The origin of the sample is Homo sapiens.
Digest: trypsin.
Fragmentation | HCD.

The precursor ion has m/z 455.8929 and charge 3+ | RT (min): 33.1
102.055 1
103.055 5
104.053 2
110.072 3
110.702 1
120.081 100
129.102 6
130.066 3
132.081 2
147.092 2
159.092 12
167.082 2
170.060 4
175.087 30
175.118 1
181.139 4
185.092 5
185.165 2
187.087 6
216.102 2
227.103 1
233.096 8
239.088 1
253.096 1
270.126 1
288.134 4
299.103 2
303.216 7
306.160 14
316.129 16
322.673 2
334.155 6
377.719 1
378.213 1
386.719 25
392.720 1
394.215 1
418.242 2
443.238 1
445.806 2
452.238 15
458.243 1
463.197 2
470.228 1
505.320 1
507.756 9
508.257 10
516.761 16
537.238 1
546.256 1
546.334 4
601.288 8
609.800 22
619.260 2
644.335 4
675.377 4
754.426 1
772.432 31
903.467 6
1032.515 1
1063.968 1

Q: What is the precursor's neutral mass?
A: The calculation (m/z − 1.00728) × 3 returns 1364.657 Da.

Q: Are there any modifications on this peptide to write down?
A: Modifications to report: none.

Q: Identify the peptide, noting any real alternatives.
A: FWEMPEKDRK (0.99)

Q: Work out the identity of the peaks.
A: imm(F) (120.08), y6 (772.43), y6^2+ (386.72), y9^2+ (609.80), y8^2+ (516.76), WE internal (316.13), y7^2+ (452.24), a2 (306.16), imm(W) (159.09), y8-H2O^2+ M+1 (508.26), y8-H2O^2+ (507.76), y2 (303.22), y1-H2O (129.10), b2 (334.16), y7 (903.47), y4 (546.33), y5 (675.38), WE-CO internal (288.13), y3 (418.24), imm(M) (104.05), b3 (463.20), y6-H2O (754.43), PE internal (227.10), y8 (1032.52), y7-H2O^2+ (443.24), PEKD internal (470.23), y6-H2O^2+ (377.72), imm(E) (102.06)

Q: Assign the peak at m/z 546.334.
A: Assignment for m/z 546.334: y4, i.e. the last 4 residues (KDRK), charge 1+.

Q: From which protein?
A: ESF1 homolog (ESF1, Q9H501), residues 22 to 31.

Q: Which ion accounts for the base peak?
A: The ion at m/z 120.081 is imm(F), corresponding to the immonium ion of phenylalanine.